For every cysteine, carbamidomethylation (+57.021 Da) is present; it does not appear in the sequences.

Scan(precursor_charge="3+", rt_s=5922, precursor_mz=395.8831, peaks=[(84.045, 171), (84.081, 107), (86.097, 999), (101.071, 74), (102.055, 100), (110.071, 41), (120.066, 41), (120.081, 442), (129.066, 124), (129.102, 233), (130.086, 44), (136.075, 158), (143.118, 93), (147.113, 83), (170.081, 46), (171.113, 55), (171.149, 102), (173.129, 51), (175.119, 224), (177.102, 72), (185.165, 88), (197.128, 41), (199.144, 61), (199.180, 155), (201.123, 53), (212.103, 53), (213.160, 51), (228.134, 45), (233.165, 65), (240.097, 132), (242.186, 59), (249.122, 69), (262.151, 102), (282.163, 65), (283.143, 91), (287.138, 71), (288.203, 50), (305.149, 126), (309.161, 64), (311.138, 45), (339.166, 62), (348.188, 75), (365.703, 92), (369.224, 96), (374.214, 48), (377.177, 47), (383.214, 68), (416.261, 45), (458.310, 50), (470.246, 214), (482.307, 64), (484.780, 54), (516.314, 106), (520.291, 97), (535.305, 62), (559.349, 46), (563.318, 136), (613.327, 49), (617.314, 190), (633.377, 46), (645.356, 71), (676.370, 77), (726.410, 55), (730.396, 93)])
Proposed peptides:
1. EQVVLFSAHR (confidence 99%)
Mods: none; Formula: C53H84N16O15; Precursor mass error: -2.3 ppm; Explained intensity: 51%; Bonds covered: 5 of 9; Precursor neutral mass: 1184.627 Da; Stretches of unproven order: E1-V4, A8-H9
Peaks accounted for: imm L/I at 86.097 | imm F at 120.081 | y(1) at 175.119 | y(4) at 470.246 | y(5) at 617.314 | imm E-H2O at 84.045 | b(2)-H2O at 240.097 | int(VV-CO) at 171.149 | a(1) at 102.055 | y(9)-NH3++ at 520.291 | y(6) at 730.396 | y(6)++ at 365.703 | int(VL-CO) at 185.165 | imm Q at 101.071 | y(3) at 383.214 | y(5)++ at 309.161 | b(3)-H2O at 339.166 | int(VV) at 199.144 | int(VL) at 213.160 | int(QV) at 228.134 | imm H at 110.071

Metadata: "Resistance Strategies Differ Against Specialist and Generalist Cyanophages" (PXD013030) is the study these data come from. Conditions of this sample: organism: Synechococcus; treatment: cyanophage infection. Peptides were generated by digestion with trypsin. The instrument was Q Exactive, and the fragmentation method was HCD.